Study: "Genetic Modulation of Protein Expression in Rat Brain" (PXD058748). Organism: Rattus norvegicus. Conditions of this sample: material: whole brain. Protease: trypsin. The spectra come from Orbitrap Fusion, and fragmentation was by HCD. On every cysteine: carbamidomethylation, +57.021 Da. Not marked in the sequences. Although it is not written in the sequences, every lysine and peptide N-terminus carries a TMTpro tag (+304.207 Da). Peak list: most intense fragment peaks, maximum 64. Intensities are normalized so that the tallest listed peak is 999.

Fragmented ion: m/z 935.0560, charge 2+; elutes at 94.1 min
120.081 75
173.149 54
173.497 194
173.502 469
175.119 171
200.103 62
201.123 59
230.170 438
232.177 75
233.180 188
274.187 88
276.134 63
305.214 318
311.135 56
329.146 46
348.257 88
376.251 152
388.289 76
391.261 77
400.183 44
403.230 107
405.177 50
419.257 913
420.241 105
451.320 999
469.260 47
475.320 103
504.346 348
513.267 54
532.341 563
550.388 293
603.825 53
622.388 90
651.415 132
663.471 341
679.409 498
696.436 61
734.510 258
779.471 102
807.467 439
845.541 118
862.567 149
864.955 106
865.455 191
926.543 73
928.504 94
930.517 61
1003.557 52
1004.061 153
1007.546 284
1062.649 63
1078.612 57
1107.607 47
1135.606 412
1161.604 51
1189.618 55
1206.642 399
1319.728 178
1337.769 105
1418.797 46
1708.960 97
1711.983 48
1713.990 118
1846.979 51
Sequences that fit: {"NIFQEAQALVK": "99%"}
Mods: only the fixed ones
Chemical formula: C73[13C]14H143N17[15N]4O23
Monoisotopic mass: 1868.1017 Da
Bond coverage: 9 of 10
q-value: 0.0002
Precursor neutral mass: 1868.097 Da
Peak labels:
- 451.320: y1
- 419.257: b1
- 532.341: b2
- 679.409: b3
- 807.467: b4
- 1135.606: b7
- 1206.642: b8
- 504.346: a2
- 663.471: y3
- 305.214: cleaved tag
- 550.388: y2
- 1007.546: b6
- 734.510: y4
- 1319.728: b9
- 862.567: y5
- 651.415: a3
- 845.541: y5-NH3
- 1337.769: y9
- 779.471: a4
- 391.261: a1
- 120.081: Imm-F
- 926.543: precursor-NH3++
- 276.134: internal-FQ
- 1062.649: y7
- 200.103: internal-AQ
- 311.135: internal-QEA-H2O
- 1189.618: b8-NH3
- 405.177: internal-FQE
- 1107.607: a7
- 1418.797: b10
- 329.146: internal-QEA
- 400.183: internal-EAQA